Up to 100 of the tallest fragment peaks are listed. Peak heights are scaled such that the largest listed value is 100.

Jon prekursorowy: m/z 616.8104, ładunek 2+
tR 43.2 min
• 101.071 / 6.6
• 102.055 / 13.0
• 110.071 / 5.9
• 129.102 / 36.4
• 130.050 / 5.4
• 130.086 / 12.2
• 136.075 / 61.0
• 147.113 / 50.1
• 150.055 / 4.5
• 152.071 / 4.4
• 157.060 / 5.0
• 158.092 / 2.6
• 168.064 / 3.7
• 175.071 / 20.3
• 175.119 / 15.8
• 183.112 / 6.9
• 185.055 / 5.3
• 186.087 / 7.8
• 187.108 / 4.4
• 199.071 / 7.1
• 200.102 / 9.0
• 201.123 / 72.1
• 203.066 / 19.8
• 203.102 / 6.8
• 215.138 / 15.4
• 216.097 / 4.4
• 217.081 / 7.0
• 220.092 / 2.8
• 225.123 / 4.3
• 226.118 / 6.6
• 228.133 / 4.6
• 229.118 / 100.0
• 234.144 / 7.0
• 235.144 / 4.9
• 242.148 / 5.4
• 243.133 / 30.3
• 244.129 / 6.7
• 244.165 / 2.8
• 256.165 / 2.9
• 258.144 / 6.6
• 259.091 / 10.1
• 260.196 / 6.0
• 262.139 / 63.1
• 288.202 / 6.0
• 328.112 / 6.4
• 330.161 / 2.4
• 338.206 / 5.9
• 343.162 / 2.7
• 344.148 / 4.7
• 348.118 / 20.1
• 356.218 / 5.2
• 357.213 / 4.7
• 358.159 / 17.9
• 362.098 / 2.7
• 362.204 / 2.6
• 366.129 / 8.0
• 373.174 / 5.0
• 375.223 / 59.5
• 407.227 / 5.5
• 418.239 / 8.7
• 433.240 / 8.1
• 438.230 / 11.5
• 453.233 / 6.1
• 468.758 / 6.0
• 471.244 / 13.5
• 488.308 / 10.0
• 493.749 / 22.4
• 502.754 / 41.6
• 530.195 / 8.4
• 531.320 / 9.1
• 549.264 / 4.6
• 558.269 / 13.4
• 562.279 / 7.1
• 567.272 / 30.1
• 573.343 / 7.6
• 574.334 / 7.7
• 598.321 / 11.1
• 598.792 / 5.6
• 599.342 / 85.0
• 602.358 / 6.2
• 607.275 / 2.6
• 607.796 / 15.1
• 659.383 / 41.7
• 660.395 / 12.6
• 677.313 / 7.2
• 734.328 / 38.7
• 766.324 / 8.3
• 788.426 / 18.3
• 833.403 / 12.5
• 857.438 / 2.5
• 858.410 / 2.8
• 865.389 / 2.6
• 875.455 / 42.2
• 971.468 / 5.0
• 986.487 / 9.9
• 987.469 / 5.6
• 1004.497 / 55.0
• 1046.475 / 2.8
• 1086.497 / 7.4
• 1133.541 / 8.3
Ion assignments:
102.055 → imm. E
129.102 → y1-H2O+
130.086 → y1-NH3+
147.113 → y1+
199.071 → ES-H2O internal
201.123 → a2+
217.081 → ES internal
229.118 → b2+
242.148 → GAL internal
244.129 → y2-H2O+
259.091 → EE internal
262.139 → y2+
330.161 → a3+
358.159 → b3+
418.239 → y3+
438.230 → y8++
493.749 → y9-H2O++
502.754 → y9++
531.320 → y4+
558.269 → y10-H2O++
567.272 → y10++
602.358 → y5+
607.796 → parent-H2O++
659.383 → y6+
788.426 → y7+
857.438 → y8-H2O+
875.455 → y8+
971.468 → b9+
986.487 → y9-H2O+
987.469 → y9-NH3+
1004.497 → y9+
1086.497 → b10+
1133.541 → y10+
Putative peptide: VEESEGALRDK
Conf.: confident, 99%
PTMs: none
Formula: C50H85N15O21
Theoretical neutral mass: 1231.6044 Da
Error: +1.5 ppm
Explained intensity: 52%
Bond coverage: 10 of 10
From protein: Rootletin (CROCC, Q5TZA2)
Residues: 1717-1727
Order not shown by the fragments: none

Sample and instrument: The sample analysed here came from Homo sapiens. Sample conditions: material: primary fallopian tube epithelial cells. Protein cleavage by trypsin. Fragmentation was carried out by HCD.